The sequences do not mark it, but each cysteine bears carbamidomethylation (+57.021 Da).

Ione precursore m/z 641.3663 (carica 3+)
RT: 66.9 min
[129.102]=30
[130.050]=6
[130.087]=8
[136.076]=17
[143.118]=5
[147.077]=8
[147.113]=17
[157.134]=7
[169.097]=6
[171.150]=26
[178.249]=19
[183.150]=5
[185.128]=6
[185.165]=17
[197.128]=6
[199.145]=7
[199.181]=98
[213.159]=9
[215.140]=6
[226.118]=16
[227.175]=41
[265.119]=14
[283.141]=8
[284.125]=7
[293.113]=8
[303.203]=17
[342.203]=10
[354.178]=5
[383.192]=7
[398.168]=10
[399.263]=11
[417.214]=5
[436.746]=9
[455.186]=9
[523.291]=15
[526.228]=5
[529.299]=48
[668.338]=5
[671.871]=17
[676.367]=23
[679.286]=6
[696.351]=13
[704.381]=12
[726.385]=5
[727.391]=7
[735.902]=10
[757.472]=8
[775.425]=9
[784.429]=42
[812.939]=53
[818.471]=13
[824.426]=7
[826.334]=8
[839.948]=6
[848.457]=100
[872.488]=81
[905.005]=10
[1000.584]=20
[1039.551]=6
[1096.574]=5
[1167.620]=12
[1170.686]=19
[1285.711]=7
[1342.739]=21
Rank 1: LLAGPQGDGLKPVFPEGVK (0.99)
Modified residues: none
Elemental formula: C89H144N22O25
Matched intensity: 71%
Bonds covered: 14 of 18
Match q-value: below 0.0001
Neutral mass: 1921.077 Da
Order taken from the database: G9-L10, P12-V13, P15-E16, G17-V18
Explained peaks: 129.10 = y1-H2O+, 130.09 = y1-NH3+, 147.11 = y1+, 157.13 = int LA-CO, 185.13 = int LA, 197.13 = int PV, 199.18 = a2+, 226.12 = int PQ, 227.18 = b2+, 283.14 = int GPQ, 284.13 = int PEG, 303.20 = y3+, 354.18 = int AGPQ, 383.19 = int PEGV, 398.17 = int PQGD, 436.75 = y8++, 455.19 = int PQGDG, 529.30 = y5+, 671.87 = y13++, 676.37 = y6+, 727.39 = y14-NH3++, 735.90 = y14++, 784.43 = y15++, 812.94 = y16++, 839.95 = y17-NH3++, 848.46 = y17++, 872.49 = y8+, 905.01 = y18++, 1000.58 = y9+, 1170.69 = y11+, 1285.71 = y12+, 1342.74 = y13+

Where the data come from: The origin of the sample is Moorella thermoacetica ATCC 39073. Experimental condition: strain: ATCC 39073. The sample was digested using trypsin. The peptide ions were fragmented by HCD; the mass spectrometer was Orbitrap Fusion Lumos.